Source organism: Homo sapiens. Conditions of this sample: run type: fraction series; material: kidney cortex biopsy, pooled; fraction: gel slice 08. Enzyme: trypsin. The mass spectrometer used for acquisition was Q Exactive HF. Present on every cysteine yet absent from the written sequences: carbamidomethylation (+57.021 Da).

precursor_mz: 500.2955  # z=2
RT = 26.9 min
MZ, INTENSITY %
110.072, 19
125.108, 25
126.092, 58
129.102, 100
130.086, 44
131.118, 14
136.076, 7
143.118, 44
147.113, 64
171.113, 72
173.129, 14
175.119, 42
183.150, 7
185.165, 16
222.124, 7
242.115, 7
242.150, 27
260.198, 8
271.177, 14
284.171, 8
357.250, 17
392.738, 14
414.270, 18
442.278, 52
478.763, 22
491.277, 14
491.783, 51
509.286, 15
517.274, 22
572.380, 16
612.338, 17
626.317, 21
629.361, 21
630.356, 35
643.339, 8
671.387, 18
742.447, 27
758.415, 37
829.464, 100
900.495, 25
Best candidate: [+42.0106]-KSIQSGPLK
Conf.: highly likely
Modified residues: acetylation on the N-terminus | Calculated mass: 998.5760 Da | Precursor error: +0.4 ppm | Intensity explained: 48% | Backbone bonds with an ion: 7 of 8 | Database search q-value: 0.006 | Neutral mass: 998.576 Da
Matched peaks: y1-H2O = 129.102, y1-NH3 = 130.086, a1 = 143.118, y1 = 147.113, b1 = 171.113, internal-SGP = 242.115, y5-H2O^2+ = 242.150, y2 = 260.198, y3 = 357.250, y4 = 414.270, parent-NH3^2+ = 491.783, y6-NH3 = 612.338, b6-NH3 = 626.317, y6 = 629.361, b6 = 643.339, y7 = 742.447